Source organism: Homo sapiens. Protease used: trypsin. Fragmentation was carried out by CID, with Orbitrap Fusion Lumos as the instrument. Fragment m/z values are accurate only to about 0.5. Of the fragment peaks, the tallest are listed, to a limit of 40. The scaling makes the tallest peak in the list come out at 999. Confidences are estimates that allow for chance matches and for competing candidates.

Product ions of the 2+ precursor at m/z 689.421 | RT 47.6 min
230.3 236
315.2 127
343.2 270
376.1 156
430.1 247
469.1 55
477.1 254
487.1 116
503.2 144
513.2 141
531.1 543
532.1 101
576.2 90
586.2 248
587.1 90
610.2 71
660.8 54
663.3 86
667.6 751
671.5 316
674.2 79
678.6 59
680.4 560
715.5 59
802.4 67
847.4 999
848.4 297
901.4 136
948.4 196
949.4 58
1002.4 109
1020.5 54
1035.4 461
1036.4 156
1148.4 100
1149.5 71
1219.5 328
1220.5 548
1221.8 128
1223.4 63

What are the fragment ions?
{"y1 +K(+229.16)": 376.1, "y2 +T": 477.1, "y3 +V": 576.2, "y4 +S": 663.3, "y6 +PS": 847.4, "y7 +T": 948.4, "y8 +S": 1035.4, "b1 +(+229.16)-L": 343.2, "b2 +S": 430.1, "b3 +T": 531.1, "b6 +PSS": 802.4, "b7 +V": 901.4, "b8 +T": 1002.4, "b3-H2O": 513.2, "b4-H2O": 610.2, "a1": 315.2, "a3": 503.2, "parent-H2O++": 680.4, "b3 iso1": 532.1, "y6 iso1": 848.4, "y7 iso1": 949.4, "y8 iso1": 1036.4}

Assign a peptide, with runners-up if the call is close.
(+229.16)-LSTPSSVTK(+229.16) [0.99]

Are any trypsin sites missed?
There are none.

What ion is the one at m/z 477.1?
The ion y2 accounts for m/z 477.1: the last 2 residues (TK), charge 1+.